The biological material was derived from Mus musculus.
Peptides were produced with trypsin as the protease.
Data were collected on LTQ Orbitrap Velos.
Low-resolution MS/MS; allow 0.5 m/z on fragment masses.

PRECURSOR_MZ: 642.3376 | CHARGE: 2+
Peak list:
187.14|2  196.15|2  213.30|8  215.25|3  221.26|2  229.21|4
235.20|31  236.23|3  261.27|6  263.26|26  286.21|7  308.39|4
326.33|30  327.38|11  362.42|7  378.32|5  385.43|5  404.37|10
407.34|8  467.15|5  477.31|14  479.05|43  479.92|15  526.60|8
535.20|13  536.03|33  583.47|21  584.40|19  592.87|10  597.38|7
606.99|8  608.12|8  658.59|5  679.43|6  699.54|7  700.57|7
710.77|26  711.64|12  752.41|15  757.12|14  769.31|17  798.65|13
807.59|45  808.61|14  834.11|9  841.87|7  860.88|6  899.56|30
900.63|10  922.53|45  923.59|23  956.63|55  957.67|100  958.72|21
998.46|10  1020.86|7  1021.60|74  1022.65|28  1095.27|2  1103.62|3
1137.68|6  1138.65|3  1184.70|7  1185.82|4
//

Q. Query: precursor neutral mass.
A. It is 1282.661 Da, since (m/z − 1.00728) × 2 gives that value.

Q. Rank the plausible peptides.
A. VYVDPITYWK
Assignment confidence: very high, 99%

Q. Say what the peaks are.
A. [(235.20, "a_2"), (263.26, "b_2"), (362.42, "b_3"), (404.37, "y_6++"), (477.31, "b_4"), (592.87, "y_9++"), (597.38, "y_4"), (807.59, "y_6"), (808.61, "y_6 isotope"), (922.53, "y_7"), (923.59, "y_7 isotope"), (1021.60, "y_8"), (1022.65, "y_8 isotope"), (1137.68, "b_9"), (1138.65, "b_9 isotope"), (1184.70, "y_9"), (1185.82, "y_9 isotope")]

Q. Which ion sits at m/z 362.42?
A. Ion: b_3. m/z: 362.42. Corresponds to the first 3 residues (VYV), charge 1+.

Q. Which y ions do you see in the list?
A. y4, y6, y7, y8 and y9.

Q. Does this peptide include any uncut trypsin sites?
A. Zero.

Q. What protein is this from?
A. Cation channel sperm-associated protein 3 (Catsper3, Q80W99), residues 102 to 111.